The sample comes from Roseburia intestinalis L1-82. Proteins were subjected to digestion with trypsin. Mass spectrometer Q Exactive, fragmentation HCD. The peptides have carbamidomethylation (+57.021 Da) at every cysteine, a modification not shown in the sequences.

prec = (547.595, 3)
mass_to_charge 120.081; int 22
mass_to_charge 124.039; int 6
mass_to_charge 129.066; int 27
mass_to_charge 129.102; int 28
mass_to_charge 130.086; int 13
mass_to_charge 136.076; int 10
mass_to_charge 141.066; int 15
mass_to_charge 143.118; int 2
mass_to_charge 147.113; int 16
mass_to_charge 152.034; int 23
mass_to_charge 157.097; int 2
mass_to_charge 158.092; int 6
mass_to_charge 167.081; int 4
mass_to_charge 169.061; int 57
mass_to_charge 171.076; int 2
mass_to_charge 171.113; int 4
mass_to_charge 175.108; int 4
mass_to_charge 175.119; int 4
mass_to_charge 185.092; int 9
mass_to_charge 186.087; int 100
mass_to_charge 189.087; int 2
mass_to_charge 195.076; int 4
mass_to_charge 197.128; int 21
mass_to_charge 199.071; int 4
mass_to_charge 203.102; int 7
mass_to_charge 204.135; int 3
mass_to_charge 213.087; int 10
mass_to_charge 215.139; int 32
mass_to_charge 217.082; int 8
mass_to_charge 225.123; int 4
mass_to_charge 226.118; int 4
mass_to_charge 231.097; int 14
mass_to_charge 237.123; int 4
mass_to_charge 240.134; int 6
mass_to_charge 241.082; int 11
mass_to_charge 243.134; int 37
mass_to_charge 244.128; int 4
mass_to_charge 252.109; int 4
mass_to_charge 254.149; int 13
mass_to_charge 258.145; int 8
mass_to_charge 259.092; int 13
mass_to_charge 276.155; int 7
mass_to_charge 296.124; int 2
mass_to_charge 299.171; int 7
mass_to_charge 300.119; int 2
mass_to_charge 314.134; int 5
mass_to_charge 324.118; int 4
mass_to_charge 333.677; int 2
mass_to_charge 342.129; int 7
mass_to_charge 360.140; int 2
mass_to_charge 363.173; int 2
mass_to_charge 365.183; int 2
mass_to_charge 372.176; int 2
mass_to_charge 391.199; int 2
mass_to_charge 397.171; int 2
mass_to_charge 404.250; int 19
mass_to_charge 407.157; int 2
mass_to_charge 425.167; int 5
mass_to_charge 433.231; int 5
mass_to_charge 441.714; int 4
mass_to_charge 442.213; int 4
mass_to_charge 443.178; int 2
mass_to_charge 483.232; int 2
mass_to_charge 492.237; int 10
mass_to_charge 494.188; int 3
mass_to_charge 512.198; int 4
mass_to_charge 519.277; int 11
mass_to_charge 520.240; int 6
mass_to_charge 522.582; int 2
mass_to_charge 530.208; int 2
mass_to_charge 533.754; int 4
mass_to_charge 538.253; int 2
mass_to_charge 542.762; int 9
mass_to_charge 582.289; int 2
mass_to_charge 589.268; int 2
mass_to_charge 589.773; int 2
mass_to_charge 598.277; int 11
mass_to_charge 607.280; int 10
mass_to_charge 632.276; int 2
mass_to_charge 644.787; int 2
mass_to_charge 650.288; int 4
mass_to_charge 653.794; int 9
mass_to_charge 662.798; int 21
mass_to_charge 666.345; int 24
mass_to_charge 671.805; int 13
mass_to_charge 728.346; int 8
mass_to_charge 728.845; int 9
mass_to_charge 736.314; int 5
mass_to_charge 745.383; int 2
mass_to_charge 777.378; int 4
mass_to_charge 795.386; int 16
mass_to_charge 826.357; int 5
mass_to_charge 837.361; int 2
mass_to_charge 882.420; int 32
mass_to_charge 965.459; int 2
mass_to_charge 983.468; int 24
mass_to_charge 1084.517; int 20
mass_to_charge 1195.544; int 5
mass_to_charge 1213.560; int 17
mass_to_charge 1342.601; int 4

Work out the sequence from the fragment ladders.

The uncharged mass of the precursor at m/z 547.595 (3+) is 1639.763 Da.

y ions, from the C-terminus, starting at water plus a proton (19.018):
y1 147.113: +128.095 = K
y2 276.155: +129.042 = E
y3 404.250: +128.095 = K
y4 519.277: +115.027 = D
y5 666.345: +147.068 = F
y6 795.386: +129.041 = E
y7 882.420: +87.034 = S
y8 983.468: +101.048 = T
y9 1084.517: +101.049 = T
y10 1213.560: +129.043 = E
y11 1342.601: +129.041 = E
What remains between the final y ion and the whole peptide (MH+)? 298.17 = a gap that this step does not resolve

b ladder, read from the N-terminal end, beginning with a proton (1.007):
b2 186.087: +185.080 = tentatively A + N, or G + Q, order unknown
b3 299.171: +113.084 = L/I

These steps get as far as <185.080>LEETTSEFDKEK, leaving the gaps open. L = Leu or Ile.

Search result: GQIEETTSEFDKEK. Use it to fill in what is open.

The gap of 185.080 is GQ, calculated 185.080.
The peptide's calculated mass is 1639.758 Da.

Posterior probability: 0.99
Fragment matches:
- b2, 186.09
- b2-NH3, 169.06
- int. IE, 243.13
- y7, 882.42
- int. IE-CO, 215.14
- y1-H2O, 129.10
- y5, 666.35
- y8, 983.47
- immonium F, 120.08
- y11-H2O^2, 662.80
- y9, 1084.52
- y3, 404.25
- y10, 1213.56
- y6, 795.39
- y1, 147.11
- int. ET, 231.10
- y1-NH3, 130.09
- int. EE, 259.09
- y11^2, 671.81
- int. EE-H2O, 241.08
- y4, 519.28
- y10-H2O^2, 598.28
- int. ET-H2O, 213.09
- y8^2, 492.24
- y10^2, 607.28
- int. TT-H2O, 185.09
- y12^2 13C, 728.85
- y9^2, 542.76
- y12^2, 728.35
- y2-H2O, 258.15
- int. SE, 217.08
- int. TT, 203.10
- y2, 276.16
- b3, 299.17
- int. EET-H2O, 342.13
- a2, 158.09
- int. EFDK, 520.24
- y10-H2O, 1195.54
- int. TT-CO, 175.11
- y11, 1342.60
- y7^2 13C, 442.21
- y6-H2O, 777.38
- y7^2, 441.71
- int. IE-H2O, 225.12
- int. SE-H2O, 199.07
- y9-H2O^2, 533.75
- int. DK, 244.13
- y8-H2O^2, 483.23
- y8-H2O, 965.46
- int. TS, 189.09
- int. IEE, 372.18
- int. FDK, 391.20
- int. EET, 360.14
- int. TS-H2O, 171.08
- y5^2, 333.68